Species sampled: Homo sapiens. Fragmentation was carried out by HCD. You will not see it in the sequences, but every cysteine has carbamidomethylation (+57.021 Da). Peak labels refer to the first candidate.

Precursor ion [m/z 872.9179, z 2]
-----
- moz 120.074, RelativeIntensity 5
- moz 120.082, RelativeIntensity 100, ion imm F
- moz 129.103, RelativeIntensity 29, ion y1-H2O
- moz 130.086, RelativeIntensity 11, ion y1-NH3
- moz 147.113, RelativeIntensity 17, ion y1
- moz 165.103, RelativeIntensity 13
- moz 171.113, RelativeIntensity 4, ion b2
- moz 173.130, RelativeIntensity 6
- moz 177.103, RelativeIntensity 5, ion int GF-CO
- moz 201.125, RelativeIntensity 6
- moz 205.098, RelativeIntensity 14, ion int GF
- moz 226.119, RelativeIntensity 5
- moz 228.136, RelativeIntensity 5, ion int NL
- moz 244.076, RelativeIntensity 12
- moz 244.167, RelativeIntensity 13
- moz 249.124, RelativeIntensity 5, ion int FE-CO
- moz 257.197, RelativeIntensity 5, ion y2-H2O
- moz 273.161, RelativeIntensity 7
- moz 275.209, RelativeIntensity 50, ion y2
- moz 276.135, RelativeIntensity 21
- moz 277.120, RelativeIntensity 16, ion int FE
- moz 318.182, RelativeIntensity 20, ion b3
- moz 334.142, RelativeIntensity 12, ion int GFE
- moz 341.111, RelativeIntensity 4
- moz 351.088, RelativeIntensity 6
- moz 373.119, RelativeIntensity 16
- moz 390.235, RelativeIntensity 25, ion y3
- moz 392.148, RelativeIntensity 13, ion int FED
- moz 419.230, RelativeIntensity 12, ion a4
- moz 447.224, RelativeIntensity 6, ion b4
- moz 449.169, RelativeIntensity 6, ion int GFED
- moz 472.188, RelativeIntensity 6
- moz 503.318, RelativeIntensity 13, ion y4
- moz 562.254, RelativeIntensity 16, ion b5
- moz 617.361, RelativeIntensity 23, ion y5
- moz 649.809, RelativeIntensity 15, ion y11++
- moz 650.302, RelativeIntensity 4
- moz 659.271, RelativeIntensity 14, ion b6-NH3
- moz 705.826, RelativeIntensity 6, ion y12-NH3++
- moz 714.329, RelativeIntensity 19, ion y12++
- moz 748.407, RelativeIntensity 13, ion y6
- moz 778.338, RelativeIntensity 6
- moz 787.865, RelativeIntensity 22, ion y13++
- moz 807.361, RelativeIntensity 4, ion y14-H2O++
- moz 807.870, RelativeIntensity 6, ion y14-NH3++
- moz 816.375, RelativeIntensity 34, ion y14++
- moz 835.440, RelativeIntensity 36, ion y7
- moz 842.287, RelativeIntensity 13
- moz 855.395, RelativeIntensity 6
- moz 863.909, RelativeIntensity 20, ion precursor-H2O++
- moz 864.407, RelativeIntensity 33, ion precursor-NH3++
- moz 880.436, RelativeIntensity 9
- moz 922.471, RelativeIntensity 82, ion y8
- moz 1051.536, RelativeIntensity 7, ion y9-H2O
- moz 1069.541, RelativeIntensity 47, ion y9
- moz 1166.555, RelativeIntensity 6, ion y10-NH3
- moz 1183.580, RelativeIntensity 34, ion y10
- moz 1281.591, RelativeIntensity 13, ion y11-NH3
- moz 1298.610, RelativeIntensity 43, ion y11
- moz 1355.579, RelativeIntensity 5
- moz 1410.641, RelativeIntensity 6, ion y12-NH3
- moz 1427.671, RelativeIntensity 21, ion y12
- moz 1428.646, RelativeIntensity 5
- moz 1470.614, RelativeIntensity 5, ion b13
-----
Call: LGFEDNFSSMNLDKK 0.99
Formula: C76H117N19O26S
Precursor mass error: +4.3 ppm
Matched intensity: 84%
Cleavages seen: 14 of 14
From protein: Inositol polyphosphate 5-phosphatase OCRL (OCRL, Q01968)
Organism: Homo sapiens
Order not fixed by the main ion series: none